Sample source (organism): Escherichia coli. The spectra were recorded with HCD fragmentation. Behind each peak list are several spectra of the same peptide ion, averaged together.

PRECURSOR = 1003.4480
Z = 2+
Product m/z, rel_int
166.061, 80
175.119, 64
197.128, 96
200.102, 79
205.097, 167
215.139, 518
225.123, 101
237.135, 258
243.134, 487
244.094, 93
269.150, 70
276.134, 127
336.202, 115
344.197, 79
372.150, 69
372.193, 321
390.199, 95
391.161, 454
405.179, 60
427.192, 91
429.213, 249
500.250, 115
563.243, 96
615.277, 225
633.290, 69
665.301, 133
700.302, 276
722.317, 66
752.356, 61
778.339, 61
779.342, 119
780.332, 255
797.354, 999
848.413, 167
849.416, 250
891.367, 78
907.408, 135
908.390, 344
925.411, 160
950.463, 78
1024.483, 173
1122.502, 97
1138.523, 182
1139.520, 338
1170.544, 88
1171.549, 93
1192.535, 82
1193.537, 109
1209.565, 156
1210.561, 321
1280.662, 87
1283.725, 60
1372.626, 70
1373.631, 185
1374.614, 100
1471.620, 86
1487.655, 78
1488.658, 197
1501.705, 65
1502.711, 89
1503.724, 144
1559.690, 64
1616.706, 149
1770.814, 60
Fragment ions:
563.243 → y6+
700.302 → y7+
797.354 → y8+
925.411 → y9+
1024.483 → y10+
1139.520 → y11+
1210.561 → y12+
1373.631 → y13+
1488.658 → y14+
1559.690 → y15+
780.332 → y15++
1616.706 → y16+
243.134 → b2+
390.199 → b3+
633.290 → b6+
1209.565 → b11+
722.317 → b13++
779.342 → y8-H2O+
907.408 → y9-H2O+
908.390 → y9-NH3+
1122.502 → y11-NH3+
1193.537 → y12-NH3+
1471.620 → y14-NH3+
225.123 → b2-H2O+
372.193 → b3-H2O+
429.213 → b4-H2O+
500.250 → b5-H2O+
615.277 → b6-H2O+
778.339 → b7-H2O+
1192.535 → b11-NH3+
215.139 → a2+
200.102 → int(QA)
205.097 → int(FG)
244.094 → int(GAD)
276.134 → int(FGA)
391.161 → int(FGAD)
1374.614 → y13+ iso1
Peptide: ELFGADYAN[Deamidated]VQPHSGSQAN, 0.99
Mods: deamidation on N9
Calculated monoisotopic mass: 2004.8813 Da
Explained intensity: 73%
Backbone bonds with an ion: 12 of 18
Organism: Escherichia coli
Order not shown by the fragments: E1-L2, S14-N19